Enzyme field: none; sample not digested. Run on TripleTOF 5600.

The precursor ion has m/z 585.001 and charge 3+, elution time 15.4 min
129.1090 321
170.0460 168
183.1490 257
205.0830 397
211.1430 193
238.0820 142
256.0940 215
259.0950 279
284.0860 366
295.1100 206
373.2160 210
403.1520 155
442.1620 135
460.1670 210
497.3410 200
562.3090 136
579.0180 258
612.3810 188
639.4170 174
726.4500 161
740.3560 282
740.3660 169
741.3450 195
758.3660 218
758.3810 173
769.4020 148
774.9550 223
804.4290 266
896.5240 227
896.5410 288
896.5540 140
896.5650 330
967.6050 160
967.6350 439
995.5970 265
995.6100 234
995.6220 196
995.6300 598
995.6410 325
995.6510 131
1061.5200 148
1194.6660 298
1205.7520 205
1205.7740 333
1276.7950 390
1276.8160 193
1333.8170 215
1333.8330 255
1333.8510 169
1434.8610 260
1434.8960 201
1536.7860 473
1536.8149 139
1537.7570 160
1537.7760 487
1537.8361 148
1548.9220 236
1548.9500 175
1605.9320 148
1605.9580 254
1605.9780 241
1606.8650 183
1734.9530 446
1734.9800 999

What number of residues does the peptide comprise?
18 residues in total.

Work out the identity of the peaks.
205.08 -> y2+ | 758.37 -> y8+ | 497.34 -> b5+ | 896.55 -> b9+ | 995.62 -> b10+ | 1205.75 -> b12+ | 1276.80 -> b13+ | 1333.82 -> b14+ | 1434.86 -> b15+ | 1548.92 -> b16+ | 774.96 -> b16++ | 1605.93 -> b17+ | 403.15 -> y4-NH3+ | 460.17 -> y5-NH3+ | 740.36 -> y8-H2O+ | 741.35 -> y8-NH3+ | 562.31 -> y12-H2O++

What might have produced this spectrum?
1. VGIKVDKGVVPLAGTNGE	0.99